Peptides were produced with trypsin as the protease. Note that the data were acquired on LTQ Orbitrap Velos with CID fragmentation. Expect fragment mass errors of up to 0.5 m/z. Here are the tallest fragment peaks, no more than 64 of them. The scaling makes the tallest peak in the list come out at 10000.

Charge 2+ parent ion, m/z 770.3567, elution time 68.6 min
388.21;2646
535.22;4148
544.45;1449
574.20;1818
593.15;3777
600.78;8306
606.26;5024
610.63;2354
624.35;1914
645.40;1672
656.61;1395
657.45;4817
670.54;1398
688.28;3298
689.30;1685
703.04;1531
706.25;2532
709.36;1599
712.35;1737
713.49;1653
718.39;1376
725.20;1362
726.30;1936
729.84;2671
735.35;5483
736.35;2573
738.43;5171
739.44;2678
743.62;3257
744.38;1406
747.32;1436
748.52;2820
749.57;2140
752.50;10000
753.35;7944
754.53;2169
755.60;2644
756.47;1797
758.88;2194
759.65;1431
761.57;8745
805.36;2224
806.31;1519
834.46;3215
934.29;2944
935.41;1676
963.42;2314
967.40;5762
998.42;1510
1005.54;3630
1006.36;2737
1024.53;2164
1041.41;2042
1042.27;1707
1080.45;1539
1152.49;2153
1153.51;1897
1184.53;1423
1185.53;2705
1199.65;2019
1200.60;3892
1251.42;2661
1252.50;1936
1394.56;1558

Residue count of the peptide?
Residues: 13.

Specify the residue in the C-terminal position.
R (arginine).

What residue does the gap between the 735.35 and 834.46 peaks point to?
The match is valine (V): gap 99.11, residue mass 99.07.

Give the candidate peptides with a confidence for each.
[-17.0265]-QNYSTEVEAFVNR
Confidence: near certain, 99%

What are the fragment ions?
388.21 (y3); 535.22 (y4); 606.26 (y5); 688.28 (b6-H2O); 689.30 (b6-H2O+i); 706.25 (b6); 735.35 (y6); 736.35 (y6+i); 761.57 (p-H2O²⁺); 805.36 (b7); 834.46 (y7); 934.29 (b8); 935.41 (b8+i); 963.42 (y8); 1152.49 (b10); 1153.51 (b10+i); 1251.42 (b11); 1252.50 (b11+i)

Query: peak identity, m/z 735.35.
At m/z 735.35 the ion is y6, which denotes the last 6 residues (EAFVNR), charge 1+.

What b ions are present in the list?
b6, b7, b8, b10 and b11.